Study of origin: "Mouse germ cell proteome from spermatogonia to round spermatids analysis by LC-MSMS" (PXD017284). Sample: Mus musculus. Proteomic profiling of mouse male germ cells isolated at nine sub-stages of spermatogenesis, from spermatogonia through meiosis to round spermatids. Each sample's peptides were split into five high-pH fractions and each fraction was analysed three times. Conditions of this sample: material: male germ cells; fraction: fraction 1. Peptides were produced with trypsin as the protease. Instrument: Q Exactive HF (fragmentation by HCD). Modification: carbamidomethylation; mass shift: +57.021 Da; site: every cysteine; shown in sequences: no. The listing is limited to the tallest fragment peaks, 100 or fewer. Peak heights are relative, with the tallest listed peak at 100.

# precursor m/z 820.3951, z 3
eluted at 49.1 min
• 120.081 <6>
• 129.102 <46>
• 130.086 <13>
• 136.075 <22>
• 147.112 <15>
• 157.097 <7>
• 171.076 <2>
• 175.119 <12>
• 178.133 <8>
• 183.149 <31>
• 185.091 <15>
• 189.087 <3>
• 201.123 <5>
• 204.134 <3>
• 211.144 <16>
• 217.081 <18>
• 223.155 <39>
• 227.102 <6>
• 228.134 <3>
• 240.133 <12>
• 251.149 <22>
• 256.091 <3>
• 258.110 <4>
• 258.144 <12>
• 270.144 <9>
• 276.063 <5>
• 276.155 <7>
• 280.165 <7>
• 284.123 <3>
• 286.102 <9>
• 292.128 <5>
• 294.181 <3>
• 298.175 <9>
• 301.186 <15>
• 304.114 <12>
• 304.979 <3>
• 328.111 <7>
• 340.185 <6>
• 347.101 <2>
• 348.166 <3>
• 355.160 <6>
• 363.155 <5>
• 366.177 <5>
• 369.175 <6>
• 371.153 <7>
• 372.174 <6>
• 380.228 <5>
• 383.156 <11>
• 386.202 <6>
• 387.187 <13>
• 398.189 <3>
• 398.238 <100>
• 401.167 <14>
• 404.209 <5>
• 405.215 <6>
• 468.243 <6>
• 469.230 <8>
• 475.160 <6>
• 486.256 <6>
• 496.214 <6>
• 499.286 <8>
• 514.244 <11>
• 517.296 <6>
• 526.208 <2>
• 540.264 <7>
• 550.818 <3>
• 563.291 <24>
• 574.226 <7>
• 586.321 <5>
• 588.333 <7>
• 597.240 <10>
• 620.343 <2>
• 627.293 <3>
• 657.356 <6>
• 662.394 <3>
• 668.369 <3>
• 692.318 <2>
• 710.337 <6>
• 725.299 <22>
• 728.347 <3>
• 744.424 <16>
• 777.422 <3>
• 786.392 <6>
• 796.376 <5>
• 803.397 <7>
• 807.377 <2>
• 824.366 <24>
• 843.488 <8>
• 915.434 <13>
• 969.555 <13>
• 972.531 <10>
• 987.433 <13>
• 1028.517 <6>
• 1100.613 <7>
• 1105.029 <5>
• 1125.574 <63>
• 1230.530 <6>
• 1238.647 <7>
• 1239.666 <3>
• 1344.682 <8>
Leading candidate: HIDCAQVYQN(+0.98)EKEVGVALQEK
Certainty: very strong, 98%
Competing matches: none in contention
Chemical formula: C105H167N29O37S
Precursor error: -6.7 ppm
Backbone bonds with an ion: 18 of 20
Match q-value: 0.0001
Source protein: Aldo-keto reductase family 1 member B1 (Akr1b1, P45376)
Position in protein: 42-62
Stretches of unproven order: H1-I2, G15-V16
Identified fragments: 147.112 (y1 +K); 276.155 (y2 +E); 404.209 (y3 +Q); 517.296 (y4 +L); 588.333 (y5 +A); 744.424 (y7 +GV); 843.488 (y8 +V); 972.531 (y9 +E); 1100.613 (y10 +K); 550.818 (y10++); 1344.682 (y12 +N(+0.98)E); 1105.029 (y19++); 251.149 (b2 +HI); 366.177 (b3 +D); 526.208 (b4 +C); 597.240 (b5 +A); 725.299 (b6 +Q); 363.155 (b6++); 824.366 (b7 +V); 987.433 (b8 +Y); 1230.530 (b10 +QN(+0.98)); 129.102 (y1-H2O); 130.086 (y1-NH3); 258.144 (y2-H2O); 386.202 (y3-H2O); 387.187 (y3-NH3); 499.286 (y4-H2O); 348.166 (b3-H2O); 223.155 (a2); 796.376 (a7); 228.134 (int GVA); 347.101 (int DCA); 475.160 (int DCAQ); 486.256 (int EKEV); 136.075 (imm Y)